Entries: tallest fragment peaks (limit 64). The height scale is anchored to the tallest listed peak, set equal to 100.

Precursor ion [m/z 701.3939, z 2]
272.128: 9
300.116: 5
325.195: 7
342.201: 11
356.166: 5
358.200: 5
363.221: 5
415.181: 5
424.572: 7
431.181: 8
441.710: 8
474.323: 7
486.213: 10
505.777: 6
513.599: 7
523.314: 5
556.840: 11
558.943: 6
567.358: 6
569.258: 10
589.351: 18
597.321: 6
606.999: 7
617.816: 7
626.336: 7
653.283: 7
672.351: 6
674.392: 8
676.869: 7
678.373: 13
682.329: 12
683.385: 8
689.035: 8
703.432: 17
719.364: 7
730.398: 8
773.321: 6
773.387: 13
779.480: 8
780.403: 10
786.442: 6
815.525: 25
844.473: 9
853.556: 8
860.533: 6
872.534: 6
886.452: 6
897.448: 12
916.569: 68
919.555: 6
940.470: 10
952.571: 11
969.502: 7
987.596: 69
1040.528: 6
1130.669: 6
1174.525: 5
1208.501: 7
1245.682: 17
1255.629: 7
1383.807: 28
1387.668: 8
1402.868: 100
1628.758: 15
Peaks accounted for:
mz,ion
474.323,y4
589.351,y5 +D
815.525,y7 +II
916.569,y8 +T
987.596,y9 +A
1130.669,y10 +E(+14.02)
1245.682,y11 +D
272.128,b3 +GVD
415.181,b4 +E(+14.02)
486.213,b5 +A
556.840,y10-H2O++
569.258,b6-H2O
682.329,b7-H2O
342.201,internal IID
Suggested sequence: GVDE(+14.02)ATIIDILTK (confidence 0.80); else GVD(+14.02)EATIIDILTK (confidence 0.10)
From protein: Annexin A1 (ANXA1, P04083)
Protein positions: 59-71
Species: Homo sapiens

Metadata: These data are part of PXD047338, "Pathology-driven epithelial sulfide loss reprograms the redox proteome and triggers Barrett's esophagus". The sample originates from Homo sapiens. The study examines protein persulfidation and total proteome changes in esophageal epithelium across healthy squamous, reflux-exposed (GERD) and metaplastic (Barrett's esophagus) tissue from patients. Experimental models altering hydrogen sulfide levels are also used. Recorded for this sample: material: esophageal biopsy. Protein digestion was performed with trypsin. Acquisition instrument: timsTOF Pro 2.